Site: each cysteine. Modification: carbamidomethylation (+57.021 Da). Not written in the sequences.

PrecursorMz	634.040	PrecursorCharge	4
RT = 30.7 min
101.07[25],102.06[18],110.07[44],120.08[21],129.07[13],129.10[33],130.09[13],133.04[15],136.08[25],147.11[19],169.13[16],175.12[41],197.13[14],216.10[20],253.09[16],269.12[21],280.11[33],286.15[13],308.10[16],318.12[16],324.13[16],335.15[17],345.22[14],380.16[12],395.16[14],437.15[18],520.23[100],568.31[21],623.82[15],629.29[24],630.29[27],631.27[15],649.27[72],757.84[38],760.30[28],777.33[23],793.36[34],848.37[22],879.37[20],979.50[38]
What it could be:
1) CFEKNEAIQAAHDAVAQEGQCR selected as M+1 | fairly high
Modifications: only the fixed ones | Formula: C103H162N34O37S2 | Calculated mass: 2531.1282 Da | Species: Homo sapiens
Interpreted peaks: 520.23 y4; 649.27 y5; 110.07 H immonium; 175.12 y1; 757.84 b13^2+; 793.36 b14^2+; 280.11 a2; 760.30 y6-NH3; 101.07 Q immonium; 629.29 precursor-H2O^4+; 777.33 y6; 848.37 y7; 120.08 F immonium; 879.37 b7; 102.06 E immonium; 437.15 b3; 335.15 y2; 324.13 AHD internal; 308.10 b2; 253.09 HD internal; 318.12 y2-NH3; 133.04 a1; 631.27 y5-H2O; 395.16 AAHD internal; 380.16 y6-H2O^2+

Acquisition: Biological source: Homo sapiens. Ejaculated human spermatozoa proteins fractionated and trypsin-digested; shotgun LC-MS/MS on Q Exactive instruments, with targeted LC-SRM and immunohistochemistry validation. Sample details: material: ejaculated spermatozoa. Protease: trypsin. Fragmentation method: HCD.